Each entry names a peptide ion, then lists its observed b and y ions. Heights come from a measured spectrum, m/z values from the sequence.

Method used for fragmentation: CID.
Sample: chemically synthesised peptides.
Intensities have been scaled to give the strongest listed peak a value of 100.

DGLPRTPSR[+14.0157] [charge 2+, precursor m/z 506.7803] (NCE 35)
189.135, 3 = y1; 286.140, 1 = b3; 364.214, 3 = y6++;
420.756, 1 = y7++; 449.267, 100 = y8++; 474.267, 2 = y4;
727.421, 3 = y6; 824.426, 5 = b8

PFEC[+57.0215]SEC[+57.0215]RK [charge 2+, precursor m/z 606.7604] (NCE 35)
245.128, 28 = b2; 303.214, 5 = y2; 374.171, 35 = b3;
420.179, 14 = y6++; 463.245, 55 = y3; 484.700, 49 = y7++;
533.708, 40 = b8++; 534.202, 37 = b4; 558.234, 100 = y8++;
592.287, 27 = y4; 621.234, 4 = b5; 679.319, 33 = y5;
750.276, 14 = b6; 839.350, 80 = y6; 910.307, 11 = b7;
968.392, 85 = y7; 1066.408, 8 = b8; 1115.461, 15 = y8

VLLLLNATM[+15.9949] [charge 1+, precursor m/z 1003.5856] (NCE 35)
326.244, 5 = b3; 338.138, 2 = y3; 439.328, 15 = b4;
452.181, 31 = y4; 552.412, 23 = b5; 565.265, 31 = y5;
666.455, 30 = b6; 678.349, 33 = y6; 737.492, 100 = b7;
791.433, 29 = y7; 838.540, 70 = b8; 904.517, 6 = y8

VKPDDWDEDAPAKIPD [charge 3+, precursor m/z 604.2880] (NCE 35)
228.171, 2 = b2; 231.098, 14 = y2; 320.687, 37 = y6++;
344.182, 2 = y3; 356.205, 4 = y7++; 428.695, 1 = b7++;
440.250, 2 = b4; 472.277, 2 = y4; 478.240, 3 = y9++;
493.217, 3 = b8++; 543.314, 5 = y5; 550.730, 10 = b9++;
555.277, 7 = b5; 586.249, 27 = b10++; 628.793, 2 = y11++;
634.775, 1 = b11++; 640.366, 40 = y6; 670.294, 15 = b12++;
686.307, 1 = y12++; 711.404, 4 = y7; 734.341, 17 = b13++;
741.357, 2 = b6; 790.883, 100 = b14++; 792.347, 43 = y14++;
826.430, 2 = y8; 856.384, 2 = b7; 955.473, 3 = y9;
985.426, 2 = b8; 1100.453, 2 = b9; 1171.490, 10 = b10

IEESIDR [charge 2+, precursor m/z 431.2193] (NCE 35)
175.119, 2 = y1; 243.134, 46 = b2; 290.146, 4 = y2;
372.177, 8 = b3; 374.677, 5 = y6++; 403.230, 9 = y3;
459.209, 2 = b4; 490.262, 21 = y4; 572.293, 2 = b5;
619.305, 100 = y5; 687.320, 1 = b6; 748.347, 15 = y6

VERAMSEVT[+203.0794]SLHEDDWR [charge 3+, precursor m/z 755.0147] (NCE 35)
361.198, 100 = y2; 429.180, 5 = y6++; 476.225, 5 = y3;
485.723, 1 = y7++; 591.252, 3 = y4; 681.302, 14 = y9++;
720.295, 7 = y5; 730.836, 2 = y10++; 772.375, 2 = b12++;
803.372, 5 = b7; 836.896, 2 = b13++; 838.874, 1 = y12++;
857.354, 12 = y6; 894.409, 2 = b14++; 902.440, 3 = b8;
939.912, 1 = y14++; 951.923, 90 = b15++; 970.438, 2 = y7;
1057.470, 2 = y8; 1406.683, 1 = b11